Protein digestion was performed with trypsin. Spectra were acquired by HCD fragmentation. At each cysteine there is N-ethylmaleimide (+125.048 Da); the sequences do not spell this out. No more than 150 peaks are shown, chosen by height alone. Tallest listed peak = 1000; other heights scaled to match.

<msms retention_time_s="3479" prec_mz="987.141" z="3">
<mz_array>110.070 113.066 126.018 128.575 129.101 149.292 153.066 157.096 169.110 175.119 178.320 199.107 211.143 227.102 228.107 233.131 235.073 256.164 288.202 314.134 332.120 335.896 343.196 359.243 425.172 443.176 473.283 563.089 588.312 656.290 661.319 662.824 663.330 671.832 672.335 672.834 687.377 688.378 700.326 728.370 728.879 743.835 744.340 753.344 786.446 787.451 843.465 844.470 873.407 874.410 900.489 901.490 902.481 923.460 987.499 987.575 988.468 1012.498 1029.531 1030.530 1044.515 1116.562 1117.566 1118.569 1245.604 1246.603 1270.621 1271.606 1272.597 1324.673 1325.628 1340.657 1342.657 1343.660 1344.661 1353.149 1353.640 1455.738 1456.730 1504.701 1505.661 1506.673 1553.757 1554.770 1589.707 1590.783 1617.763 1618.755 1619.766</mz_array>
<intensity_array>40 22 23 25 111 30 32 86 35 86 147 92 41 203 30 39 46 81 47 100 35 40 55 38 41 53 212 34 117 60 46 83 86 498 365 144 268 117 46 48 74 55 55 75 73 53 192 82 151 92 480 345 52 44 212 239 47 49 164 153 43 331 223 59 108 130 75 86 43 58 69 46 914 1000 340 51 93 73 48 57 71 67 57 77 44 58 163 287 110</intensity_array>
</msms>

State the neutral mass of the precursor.
2958.401 Da, the result of (m/z minus 1.00728) times 3.

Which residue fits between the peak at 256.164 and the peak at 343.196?
The match is serine (S): gap 87.032, residue mass 87.032.

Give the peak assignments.
175.119 (y1), 288.202 (y2), 359.243 (y3), 473.283 (y4), 588.312 (y5), 687.377 (y6), 786.446 (y7), 843.465 (y8), 900.489 (y9), 1029.531 (y10), 1116.562 (y11), 1245.604 (y12), 1342.657 (y13), 671.832 (y13²⁺), 1455.738 (y14), 728.370 (y14²⁺), 157.096 (b2), 256.164 (b3), 343.196 (b4), 873.407 (b8), 1617.763 (b16), 1012.498 (y10-NH3), 1325.628 (y13-NH3), 662.824 (y13-H2O²⁺), 743.835 (b15-H2O²⁺), 1553.757 (b16-CH4SO), 129.101 (a2), 199.107 (int PE-CO), 211.143 (int LP), 227.102 (int PE), 235.073 (int SM(+15.99)), 314.134 (int PES), 443.176 (int PESE), 110.070 (imm. H), 228.107 (int PE isotope), 663.330 (y13-H2O²⁺ isotope), 672.335 (y13²⁺ isotope), 672.834 (y13²⁺ 2nd isotope), 688.378 (y6 isotope), 744.340 (b15-H2O²⁺ isotope), 787.451 (y7 isotope), 844.470 (y8 isotope), 874.410 (b8 isotope), 901.490 (y9 isotope), 1030.530 (y10 isotope), 1117.566 (y11 isotope), 1118.569 (y11 2nd isotope), 1246.603 (y12 isotope), 1343.660 (y13 isotope), 1344.661 (y13 2nd isotope), 1456.730 (y14 isotope), 1554.770 (b16-CH4SO isotope), 1618.755 (b16 isotope), 1619.766 (b16 2nd isotope)

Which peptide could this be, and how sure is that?
GVVSTEYHPAGTASM(+15.99)LPESEGGVVDNALR, 99%

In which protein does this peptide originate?
GMC oxidoreductase (Rt10032_c02g1063, A0A511KAS5, Rhodotorula toruloides), residues 576 to 604 (other genes whose proteins hold it: 2).

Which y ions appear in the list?
y1, y2, y3, y4, y5, y6, y7, y8, y9, y10, y11, y12, y13 and y14.